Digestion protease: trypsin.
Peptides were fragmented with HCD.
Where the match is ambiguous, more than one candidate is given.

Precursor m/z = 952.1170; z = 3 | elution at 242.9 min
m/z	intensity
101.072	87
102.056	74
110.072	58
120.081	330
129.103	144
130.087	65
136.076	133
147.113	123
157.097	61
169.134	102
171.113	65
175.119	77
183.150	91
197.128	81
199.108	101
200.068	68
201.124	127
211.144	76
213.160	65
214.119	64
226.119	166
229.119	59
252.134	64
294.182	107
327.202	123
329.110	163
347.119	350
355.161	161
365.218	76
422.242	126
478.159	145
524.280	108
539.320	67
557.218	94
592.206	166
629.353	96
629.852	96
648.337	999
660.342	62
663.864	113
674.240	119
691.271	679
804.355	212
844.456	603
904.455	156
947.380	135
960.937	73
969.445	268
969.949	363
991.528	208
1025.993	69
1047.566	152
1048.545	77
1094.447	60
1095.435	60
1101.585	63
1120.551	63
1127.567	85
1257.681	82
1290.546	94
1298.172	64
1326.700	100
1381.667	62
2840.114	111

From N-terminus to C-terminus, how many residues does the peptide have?
Residues: 25.

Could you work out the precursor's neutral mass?
Evaluating 3 × (m/z − 1.00728) gives 2853.329 Da.

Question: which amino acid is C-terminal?
Residue: lysine (K).

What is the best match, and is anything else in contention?
(carb)-SSEMNVLIPTEGGDFNEFPVPEQFK
Estimated confidence: confident

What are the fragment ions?
immonium Q = 101.07, immonium E = 102.06, immonium F = 120.08, y1-H2O+ = 129.10, y1-NH3+ = 130.09, y1+ = 147.11, int(PV-CO) = 169.13, int(PT-CO) = 171.11, int(IP-CO) = 183.15, int(PV) = 197.13, int(PT) = 199.11, b2-H2O+ = 200.07, int(IP) = 211.14, int(VL) = 213.16, int(NV) = 214.12, y2+ = 294.18, int(NVL) = 327.20, b3-H2O+ = 329.11, b3+ = 347.12, int(PEQ) = 355.16, y3+ = 422.24, b4+ = 478.16, int(PTEGGD) = 557.22, b5+ = 592.21, y5+ = 648.34, b6-NH3+ = 674.24, b6+ = 691.27, b7+ = 804.36, y7+ = 844.46, y17-NH3++ = 960.94, y17++ = 969.45, y17++ iso1 = 969.95, y8+ = 991.53, y18++ = 1025.99, y9+ = 1120.55, y11+ = 1381.67

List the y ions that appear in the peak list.
y1, y2, y3, y5, y7, y8, y9, y11, y17 and y18.

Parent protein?
Adenylyl cyclase-associated protein 1 (CAP1, Q01518), residues 434 to 458.

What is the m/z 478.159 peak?
The peak at m/z 478.159 comes from b4+, that is, the first 4 residues (SSEM), charge 1+.

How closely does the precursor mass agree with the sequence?
Calc. m/z 952.1129, error +4.4 ppm.